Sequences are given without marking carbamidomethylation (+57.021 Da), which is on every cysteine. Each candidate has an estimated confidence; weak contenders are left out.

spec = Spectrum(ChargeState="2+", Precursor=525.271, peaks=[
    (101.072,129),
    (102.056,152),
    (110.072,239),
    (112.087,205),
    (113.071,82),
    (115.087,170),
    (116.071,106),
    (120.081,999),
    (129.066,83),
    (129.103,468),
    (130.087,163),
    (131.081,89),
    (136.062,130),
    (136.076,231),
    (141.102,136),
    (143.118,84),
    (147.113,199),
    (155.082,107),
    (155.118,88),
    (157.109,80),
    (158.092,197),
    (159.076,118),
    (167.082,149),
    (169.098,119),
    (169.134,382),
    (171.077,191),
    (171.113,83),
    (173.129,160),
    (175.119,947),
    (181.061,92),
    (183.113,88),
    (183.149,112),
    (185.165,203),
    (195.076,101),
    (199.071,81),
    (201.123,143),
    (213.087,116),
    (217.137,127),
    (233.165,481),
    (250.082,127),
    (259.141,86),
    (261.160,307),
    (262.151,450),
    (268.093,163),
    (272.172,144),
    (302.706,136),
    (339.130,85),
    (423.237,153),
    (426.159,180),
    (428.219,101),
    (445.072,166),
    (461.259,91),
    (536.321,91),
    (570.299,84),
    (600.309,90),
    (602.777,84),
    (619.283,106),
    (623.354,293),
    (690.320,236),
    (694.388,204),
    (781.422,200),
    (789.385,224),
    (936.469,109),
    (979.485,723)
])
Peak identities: y(1) 175.12, y(2) 262.15, y(6) 619.28, y(7) 690.32, y(8) 789.39, b(2) 261.16, y(1)-H2O 157.11, y(1)-NH3 158.09, a(2) 233.17, imm. R-NH3 112.09, imm. F 120.08
Assignment: IFVANAGDSR (99%)
Modifications: none
Formula: C45H72N14O15
Monoisotopic mass: 1048.5302 Da
Explained intensity: 34%
Cleavages seen: 5 of 9
Protein: Protein phosphatase 2C homolog 2 (NCU04600, V5INS2)
Measured neutral mass: 1048.527 Da

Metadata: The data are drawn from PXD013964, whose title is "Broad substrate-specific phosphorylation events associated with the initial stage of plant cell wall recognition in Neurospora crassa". Taxonomy: Neurospora crassa. Sample conditions: strain: FGSC 2489; genotype: wild type; medium: Vogel's salts, pre-grown on 2% sucrose; treatment: glucomannodextrins; dose: 2 mM; time: 2 minute; extract: IMAC phosphopeptide enrichment. The peptides result from digestion with trypsin. Instrument for these spectra: Q Exactive.